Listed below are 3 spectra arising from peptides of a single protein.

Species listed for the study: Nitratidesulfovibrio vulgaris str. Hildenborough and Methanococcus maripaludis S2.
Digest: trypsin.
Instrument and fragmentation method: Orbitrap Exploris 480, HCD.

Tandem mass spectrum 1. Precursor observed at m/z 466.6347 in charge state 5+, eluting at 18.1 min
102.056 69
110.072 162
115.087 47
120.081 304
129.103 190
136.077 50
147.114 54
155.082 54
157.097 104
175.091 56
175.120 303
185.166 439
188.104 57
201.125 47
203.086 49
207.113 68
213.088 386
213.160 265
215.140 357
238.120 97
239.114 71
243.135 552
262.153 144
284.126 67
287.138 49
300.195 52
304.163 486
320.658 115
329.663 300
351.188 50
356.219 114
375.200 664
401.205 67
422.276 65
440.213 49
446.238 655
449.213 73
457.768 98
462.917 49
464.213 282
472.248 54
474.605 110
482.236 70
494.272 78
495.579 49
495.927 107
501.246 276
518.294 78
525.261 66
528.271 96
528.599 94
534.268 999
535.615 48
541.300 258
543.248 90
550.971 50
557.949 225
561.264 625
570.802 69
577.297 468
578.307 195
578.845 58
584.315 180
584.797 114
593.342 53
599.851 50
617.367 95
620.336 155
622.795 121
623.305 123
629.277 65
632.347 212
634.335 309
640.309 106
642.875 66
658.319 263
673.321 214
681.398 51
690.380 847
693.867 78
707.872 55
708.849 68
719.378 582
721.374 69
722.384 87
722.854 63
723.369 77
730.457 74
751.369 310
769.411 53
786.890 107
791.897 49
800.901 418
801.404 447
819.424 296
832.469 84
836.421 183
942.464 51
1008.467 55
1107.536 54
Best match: VGVTHVELHTGHFADAPDAAER [firm]
Ions assigned:
- y1 +R, 175.120
- y2 +E, 304.163
- y3 +A, 375.200
- y3^2, 188.104
- y4 +A, 446.238
- y5 +D, 561.264
- y6 +P, 658.319
- y6^2, 329.663
- b2 +VG, 157.097
- b5 +VTH, 494.272
- b6 +V, 593.342
- b7 +E, 722.384
- b12^2, 634.335
- b13^2 +F, 707.872
- b13^3, 472.248
- b14^3 +A, 495.927
- b15^2 +D, 800.901
- b15^3, 534.268
- b16^2 +A, 836.421
- b16^3, 557.949
- b18^2 +PD, 942.464
- y2-NH3, 287.138
- y6-H2O, 640.309
- y6-H2O^2, 320.658
- y9-H2O^2, 449.213
- b15-H2O^2, 791.897
- a2, 129.103
- int. VT, 201.125
- int. PD, 213.088
- int. TH, 239.114
- int. DAP, 284.126
- imm. E, 102.056
- imm. H, 110.072
- imm. F, 120.081
- b15^2 isotope, 801.404
Likely interfering peptide: IEIISDSR, 2+, precursor 466.76. Ions: b2 243.135, y2 262.153, b3 356.219, y4 464.213, y5 577.297, y6 690.380, y7 819.424

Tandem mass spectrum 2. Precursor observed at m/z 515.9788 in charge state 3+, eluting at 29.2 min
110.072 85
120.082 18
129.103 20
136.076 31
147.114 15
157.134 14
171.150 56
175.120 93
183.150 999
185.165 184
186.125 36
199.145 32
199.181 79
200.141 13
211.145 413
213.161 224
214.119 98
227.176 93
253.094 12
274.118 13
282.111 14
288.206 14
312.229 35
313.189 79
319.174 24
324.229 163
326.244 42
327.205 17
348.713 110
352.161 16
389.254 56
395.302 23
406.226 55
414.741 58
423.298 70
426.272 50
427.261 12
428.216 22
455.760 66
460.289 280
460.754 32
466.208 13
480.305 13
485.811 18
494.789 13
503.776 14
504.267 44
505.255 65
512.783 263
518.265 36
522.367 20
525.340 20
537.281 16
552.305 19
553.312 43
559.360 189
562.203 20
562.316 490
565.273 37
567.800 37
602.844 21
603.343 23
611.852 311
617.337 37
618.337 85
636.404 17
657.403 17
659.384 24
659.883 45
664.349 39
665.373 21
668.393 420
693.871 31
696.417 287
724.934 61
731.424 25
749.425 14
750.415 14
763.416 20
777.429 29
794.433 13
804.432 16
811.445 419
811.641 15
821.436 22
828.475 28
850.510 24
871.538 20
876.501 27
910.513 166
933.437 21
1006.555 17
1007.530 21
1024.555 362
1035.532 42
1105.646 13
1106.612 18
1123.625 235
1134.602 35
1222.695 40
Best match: PILVVNVDHVATLR [firm]
Ions assigned:
- y1 +R, 175.120
- y2 +L, 288.206
- y3 +T, 389.254
- y4 +A, 460.289
- y5 +V, 559.360
- y6 +H, 696.417
- y6^2, 348.713
- y7 +D, 811.445
- y7^2, 406.226
- y8 +V, 910.513
- y8^2, 455.760
- y9 +N, 1024.555
- y9^2, 512.783
- y10 +V, 1123.625
- y10^2, 562.316
- y11 +V, 1222.695
- y11^2, 611.852
- y12^2 +L, 668.393
- y13^2 +I, 724.934
- b2 +PI, 211.145
- b3 +L, 324.229
- b4 +V, 423.298
- b5 +V, 522.367
- b6 +N, 636.404
- b8 +VD, 850.510
- y3-H2O^2, 186.125
- y9-H2O, 1006.555
- y9-NH3, 1007.530
- y9-H2O^2, 503.776
- y9-NH3^2, 504.267
- y10-H2O^2, 553.312
- y11-H2O^2, 602.844
- y11-NH3^2, 603.343
- y12-H2O^2, 659.384
- y12-NH3^2, 659.883
- a2, 183.150
- a4, 395.302
- int. VV-CO, 171.150
- int. LV-CO, 185.165
- int. VV, 199.145
- int. IL-CO, 199.181
- int. LV, 213.161
- int. VN, 214.119
- int. IL, 227.176
- int. DH, 253.094
- int. LVV, 312.229
- int. VVN, 313.189
- int. ILV, 326.244
- int. VDH, 352.161
- int. LVVN, 426.272
- int. VNVD, 428.216
- int. NVDH, 466.208
- imm. H, 110.072

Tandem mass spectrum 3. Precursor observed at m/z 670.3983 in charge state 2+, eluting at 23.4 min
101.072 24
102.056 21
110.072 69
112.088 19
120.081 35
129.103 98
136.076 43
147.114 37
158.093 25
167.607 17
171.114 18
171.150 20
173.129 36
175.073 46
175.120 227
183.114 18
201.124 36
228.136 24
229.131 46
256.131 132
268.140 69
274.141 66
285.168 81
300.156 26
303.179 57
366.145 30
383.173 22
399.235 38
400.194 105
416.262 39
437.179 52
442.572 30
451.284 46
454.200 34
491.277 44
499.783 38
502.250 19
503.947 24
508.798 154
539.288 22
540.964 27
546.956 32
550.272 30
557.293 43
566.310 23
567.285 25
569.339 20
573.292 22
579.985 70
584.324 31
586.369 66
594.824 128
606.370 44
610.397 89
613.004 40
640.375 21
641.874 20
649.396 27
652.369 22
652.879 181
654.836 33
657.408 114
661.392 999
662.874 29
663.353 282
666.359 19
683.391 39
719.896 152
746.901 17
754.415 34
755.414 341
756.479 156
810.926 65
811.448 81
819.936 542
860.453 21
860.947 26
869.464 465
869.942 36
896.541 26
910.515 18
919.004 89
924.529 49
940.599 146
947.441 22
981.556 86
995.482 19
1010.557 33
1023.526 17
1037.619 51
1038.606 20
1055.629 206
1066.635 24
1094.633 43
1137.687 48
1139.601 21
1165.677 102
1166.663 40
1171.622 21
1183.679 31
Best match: QRDAIVAGIGLAR [firm]
Ions assigned:
- y1 +R, 175.120
- y4 +GLA, 416.262
- y6 +GI, 586.369
- y7 +A, 657.408
- y8 +V, 756.479
- y10 +AI, 940.599
- y11 +D, 1055.629
- y12^2 +R, 606.370
- b2 +QR, 285.168
- b3 +D, 400.194
- b5 +AI, 584.324
- b6 +V, 683.391
- b7 +A, 754.415
- b8 +G, 811.448
- b9 +I, 924.529
- b10 +G, 981.556
- b10^2, 491.277
- b11 +L, 1094.633
- b12 +A, 1165.677
- y1-NH3, 158.093
- y2-NH3, 229.131
- y4-NH3, 399.235
- y6-NH3, 569.339
- y7-NH3, 640.375
- y11-H2O, 1037.619
- y11-NH3, 1038.606
- b2-NH3, 268.140
- b3-NH3, 383.173
- b4-NH3, 454.200
- b5-H2O, 566.310
- b5-NH3, 567.285
- b6-NH3, 666.359
- a1, 101.072
- a9, 896.541
- a12, 1137.687
- parent-H2O^2, 661.392
- int. VA, 171.114
- int. VAG, 228.136
- int. DAI, 300.156
- imm. R-NH3, 112.088
Likely interfering peptide: SSVVEAIHGDDRLTGVTVR, 3+, precursor 671.03. Ions: b2 175.073, b3 274.141, b5 502.250, b6 573.292, b10 995.482

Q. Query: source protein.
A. Pyridoxine 5'-phosphate synthase (pdxJ, Q3V891, Nitratidesulfovibrio vulgaris).

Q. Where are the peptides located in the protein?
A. PILVVNVDHVATLR (2-15), VGVTHVELHTGHFADAPDAAER (145-166), QRDAIVAGIGLAR (169-181).

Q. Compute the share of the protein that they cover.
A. Out of 241 residues, 49; that is 20%.